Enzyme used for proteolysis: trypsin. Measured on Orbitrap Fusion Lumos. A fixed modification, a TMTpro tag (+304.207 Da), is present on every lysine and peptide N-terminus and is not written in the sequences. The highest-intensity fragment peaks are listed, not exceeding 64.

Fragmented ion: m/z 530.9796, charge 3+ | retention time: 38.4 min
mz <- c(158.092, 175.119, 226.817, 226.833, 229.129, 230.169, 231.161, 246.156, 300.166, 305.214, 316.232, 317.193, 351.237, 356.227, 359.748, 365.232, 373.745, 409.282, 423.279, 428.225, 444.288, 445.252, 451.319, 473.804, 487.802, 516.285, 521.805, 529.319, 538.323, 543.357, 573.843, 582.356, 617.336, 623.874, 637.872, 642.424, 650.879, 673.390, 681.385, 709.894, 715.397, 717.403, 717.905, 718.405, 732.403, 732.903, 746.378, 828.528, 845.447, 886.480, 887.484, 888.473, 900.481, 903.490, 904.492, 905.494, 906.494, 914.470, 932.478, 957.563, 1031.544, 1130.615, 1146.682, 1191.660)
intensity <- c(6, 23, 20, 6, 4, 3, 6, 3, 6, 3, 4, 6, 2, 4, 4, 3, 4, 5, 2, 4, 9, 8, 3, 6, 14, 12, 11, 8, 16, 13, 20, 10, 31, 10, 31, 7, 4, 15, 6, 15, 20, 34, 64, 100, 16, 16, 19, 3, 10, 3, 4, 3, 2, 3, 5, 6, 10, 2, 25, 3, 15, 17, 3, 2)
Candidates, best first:
1. RVVSVETAQAAR (99%)
Elemental formula: C61[13C]7H120N20[15N]2O21
Precursor mass error: -0.3 ppm
Matched intensity: 45%
Backbone bonds with an ion: 11 of 11
Peak identities: 158.092 y1-NH3, 175.119 y1, 229.129 y2-NH3, 231.161 b1++, 246.156 y2, 300.166 y3-NH3, 305.214 intact tag, 317.193 y3, 365.232 b4-NH3++, 373.745 b4++, 423.279 b5++, 428.225 y4-NH3, 445.252 y4, 487.802 b6++, 516.285 y5, 529.319 b7-H2O++, 538.323 b7++, 543.357 b2-NH3, 573.843 b8++, 617.336 y6, 637.872 b9++, 642.424 b3-NH3, 673.390 b10++, 746.378 y7, 828.528 b5-NH3, 845.447 y8, 914.470 y9-H2O, 932.478 y9, 957.563 b6-NH3, 1031.544 y10, 1130.615 y11, 1146.682 b8